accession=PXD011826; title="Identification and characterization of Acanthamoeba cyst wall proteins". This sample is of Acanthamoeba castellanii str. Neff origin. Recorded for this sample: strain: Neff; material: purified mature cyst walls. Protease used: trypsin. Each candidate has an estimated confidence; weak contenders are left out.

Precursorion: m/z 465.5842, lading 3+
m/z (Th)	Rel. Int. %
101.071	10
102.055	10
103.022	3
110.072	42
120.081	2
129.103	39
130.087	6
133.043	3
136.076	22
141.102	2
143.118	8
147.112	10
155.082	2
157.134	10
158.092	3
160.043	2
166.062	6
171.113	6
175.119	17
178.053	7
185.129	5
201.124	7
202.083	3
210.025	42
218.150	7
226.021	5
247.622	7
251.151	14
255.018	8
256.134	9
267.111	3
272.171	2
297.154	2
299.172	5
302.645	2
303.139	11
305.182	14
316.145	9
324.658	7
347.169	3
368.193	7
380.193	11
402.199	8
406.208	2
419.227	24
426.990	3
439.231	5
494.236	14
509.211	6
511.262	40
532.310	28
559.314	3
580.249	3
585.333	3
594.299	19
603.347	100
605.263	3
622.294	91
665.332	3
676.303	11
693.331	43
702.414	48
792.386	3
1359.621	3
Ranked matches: {"IHENQAVAINSAK": "99%"}
PTMs: none
Precursor error: -0.4 ppm
Bond coverage: 11 of 12
Organism: Acanthamoeba castellanii
Measured neutral mass: 1393.731 Da
Order not fixed by the main ion series: I1-H2
Marked peaks:
imm Q 101.071
imm E 102.055
imm H 110.072
y1-H2O 129.103
y1-NH3 130.087
int AV-CO 143.118
y1 147.112
int AI-CO 157.134
int AV 171.113
int AI 185.129
y2-NH3 201.124
int NS 202.083
y2 218.150
b4++ 247.622
b2 251.151
int HE 267.111
int QAV 299.172
b5-H2O++ 302.645
b5-NH3++ 303.139
y3 305.182
b6++ 347.169
b3 380.193
y4-NH3 402.199
y4 419.227
b4 494.236
int HENQ 509.211
y5 532.310
y6-H2O 585.333
a5 594.299
y6 603.347
b5-NH3 605.263
b5 622.294
a6 665.332
b6-NH3 676.303
b6 693.331
y7 702.414